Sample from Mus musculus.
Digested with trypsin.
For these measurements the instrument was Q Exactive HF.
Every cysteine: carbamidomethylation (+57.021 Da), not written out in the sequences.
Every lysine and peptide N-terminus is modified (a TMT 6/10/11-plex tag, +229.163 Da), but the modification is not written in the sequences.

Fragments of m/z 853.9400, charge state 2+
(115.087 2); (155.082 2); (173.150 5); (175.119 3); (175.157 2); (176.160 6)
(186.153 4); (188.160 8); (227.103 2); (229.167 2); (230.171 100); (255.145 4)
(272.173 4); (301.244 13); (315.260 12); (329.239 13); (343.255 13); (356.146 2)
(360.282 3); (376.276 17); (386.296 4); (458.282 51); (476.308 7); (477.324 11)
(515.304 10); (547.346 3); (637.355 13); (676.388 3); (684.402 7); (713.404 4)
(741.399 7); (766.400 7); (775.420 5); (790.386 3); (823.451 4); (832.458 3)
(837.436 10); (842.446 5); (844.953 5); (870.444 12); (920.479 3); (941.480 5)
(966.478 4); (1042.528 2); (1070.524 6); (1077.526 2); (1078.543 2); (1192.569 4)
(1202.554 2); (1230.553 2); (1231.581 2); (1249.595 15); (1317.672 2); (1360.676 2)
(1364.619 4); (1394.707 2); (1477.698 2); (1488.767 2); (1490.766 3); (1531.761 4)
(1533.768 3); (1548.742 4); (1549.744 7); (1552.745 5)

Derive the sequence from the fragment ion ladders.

The neutral mass calculated from the precursor m/z 853.9400 and charge 2+ is 1705.865 Da.

y ions, from the C-terminus, starting at water plus a proton (19.018):
y1 376.276: +357.258 = K(+229.16)
y2 477.324: +101.048 = T
y3 637.355: +160.031 = C(+57.02)
y4 766.400: +129.045 = E
y5 837.436: +71.036 = A
y6 966.478: +129.042 = E
y8 1192.569: +226.091 = maybe E + P; order not shown
y9 1249.595: +57.026 = G
y10 1364.619: +115.024 = D
From the end of the y ladder to the whole peptide (MH+): 342.25 = L/I with the terminal +229.16

b ladder, read from the N-terminal end, beginning with a proton (1.007):
b1 343.255: +342.248 = L/I with the terminal +229.16
b2 458.282: +115.027 = D
b3 515.304: +57.022 = G
b5 741.399: +226.095 = maybe E + P; order not shown
b6 870.444: +129.045 = E
b7 941.480: +71.036 = A
b8 1070.524: +129.044 = E
b9 1230.553: +160.029 = C(+57.02)
Gap from the last b ion to MH+ - H2O: 458.31 = maybe K(+229.16) + T; order not shown

Reading, N- to C-terminus: LDG(226.095 Da)EAECTK (unresolved stretches are given as masses). L stands for leucine or isoleucine, which have the same mass.

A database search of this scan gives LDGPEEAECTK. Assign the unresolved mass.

PE accounts for the 226.095 gap (calc. 226.095).
The whole peptide comes to 1705.860 Da, against 1705.865 measured.

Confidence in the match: high, 99%
Peak labels: [(376.276, "y1"), (477.324, "y2"), (637.355, "y3"), (766.400, "y4"), (837.436, "y5"), (966.478, "y6"), (1192.569, "y8"), (1249.595, "y9"), (1364.619, "y10"), (343.255, "b1"), (458.282, "b2"), (515.304, "b3"), (741.399, "b5"), (870.444, "b6"), (941.480, "b7"), (1070.524, "b8"), (1230.553, "b9"), (1231.581, "y9-H2O"), (315.260, "a1"), (713.404, "a5"), (842.446, "a6"), (1042.528, "a8"), (1202.554, "a9"), (155.082, "internal-GP"), (227.103, "internal-PE"), (356.146, "internal-PEE"), (230.171, "intact tag")]